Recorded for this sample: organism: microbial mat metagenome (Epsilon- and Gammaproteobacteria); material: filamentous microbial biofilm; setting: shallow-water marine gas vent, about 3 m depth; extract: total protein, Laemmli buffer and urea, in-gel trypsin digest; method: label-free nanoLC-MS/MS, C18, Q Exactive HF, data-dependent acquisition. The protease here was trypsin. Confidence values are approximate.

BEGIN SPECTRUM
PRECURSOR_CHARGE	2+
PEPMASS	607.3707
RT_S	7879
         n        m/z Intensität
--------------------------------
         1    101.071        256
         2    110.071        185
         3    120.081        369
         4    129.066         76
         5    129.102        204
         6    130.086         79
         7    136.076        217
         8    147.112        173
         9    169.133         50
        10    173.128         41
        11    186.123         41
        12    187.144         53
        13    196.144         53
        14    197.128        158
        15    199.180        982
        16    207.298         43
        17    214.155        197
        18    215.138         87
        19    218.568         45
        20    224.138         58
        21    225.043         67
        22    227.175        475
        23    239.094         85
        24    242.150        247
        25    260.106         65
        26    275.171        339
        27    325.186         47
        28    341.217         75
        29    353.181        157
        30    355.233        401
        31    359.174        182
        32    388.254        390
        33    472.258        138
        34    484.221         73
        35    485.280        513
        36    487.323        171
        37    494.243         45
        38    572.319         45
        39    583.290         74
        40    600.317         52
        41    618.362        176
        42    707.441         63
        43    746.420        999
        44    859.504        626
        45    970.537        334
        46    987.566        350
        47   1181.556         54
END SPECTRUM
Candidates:
1) IIQIGAMVIGAK, 99%
Molecular formula: C55H100N14O14S
Mass error: +0.4 ppm
Intensity explained: 71%
Bonds covered: 8 of 11
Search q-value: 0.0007
Order not fixed by the main ion series: G5-A6, G10-A11
Matched peaks: 101.07: Q immonium | 129.07: int. GA | 129.10: y(1)-H2O | 130.09: y(1)-NH3 | 147.11: y(1) | 199.18: a(2) | 214.16: int. IQ-CO | 227.18: b(2) | 242.15: int. IQ | 260.11: int. GAM | 275.17: y(3) | 341.22: int. VIGA | 355.23: b(3) | 359.17: int. GAMV | 388.25: y(4) | 487.32: y(5) | 618.36: y(6) | 746.42: y(8) | 859.50: y(9) | 970.54: y(10)-NH3 | 987.57: y(10)